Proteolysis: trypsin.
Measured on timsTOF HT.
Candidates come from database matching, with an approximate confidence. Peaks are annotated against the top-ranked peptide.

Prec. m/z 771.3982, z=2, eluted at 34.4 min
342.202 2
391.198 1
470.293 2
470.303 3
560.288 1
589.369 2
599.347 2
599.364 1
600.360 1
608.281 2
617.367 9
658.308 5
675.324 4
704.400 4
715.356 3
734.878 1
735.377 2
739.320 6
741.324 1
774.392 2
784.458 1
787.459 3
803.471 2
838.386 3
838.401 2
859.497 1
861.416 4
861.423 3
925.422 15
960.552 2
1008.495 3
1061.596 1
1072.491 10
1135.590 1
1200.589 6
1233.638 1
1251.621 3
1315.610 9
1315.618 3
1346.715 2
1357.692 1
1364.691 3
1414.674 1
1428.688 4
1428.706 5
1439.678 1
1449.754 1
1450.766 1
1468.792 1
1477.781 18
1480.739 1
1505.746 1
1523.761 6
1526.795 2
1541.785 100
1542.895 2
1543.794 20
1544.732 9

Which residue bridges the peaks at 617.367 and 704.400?
It works out to 87.033, which fits serine (S) (residue mass 87.032).

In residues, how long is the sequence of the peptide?
Residue count: 13.

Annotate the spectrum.
b(3): 342.202
DKF internal: 391.198
b(4): 470.293
a(5): 589.369
b(5)-H2O: 599.347
y(5): 608.281
b(5): 617.367
y(11)++: 658.308
b(12)-H2O++: 675.324
b(6): 704.400
y(6): 739.320
y(7)-CH4SO: 774.392
b(7): 803.471
y(7): 838.386
y(8)-CH4SO: 861.423
y(8): 925.422
y(9)-CH4SO: 1008.495
y(9): 1072.491
y(10): 1200.589
y(11)-CH4SO: 1251.621
y(11): 1315.610
y(12)-CH4SO: 1364.691
y(12): 1428.706
p: 1541.785

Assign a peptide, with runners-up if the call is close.
ILDKFSVMSQAM[+15.9949]R
Certainty: 90%
Also possible: ILDKFSVM[+15.9949]SQAMR, 5%

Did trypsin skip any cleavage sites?
The number of missed sites is 1: after K4.

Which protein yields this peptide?
Alkyl hydroperoxide reductase (D1632_09665, A0A3M7LCQ6), residues 132 to 144 (shared; other genes: 1).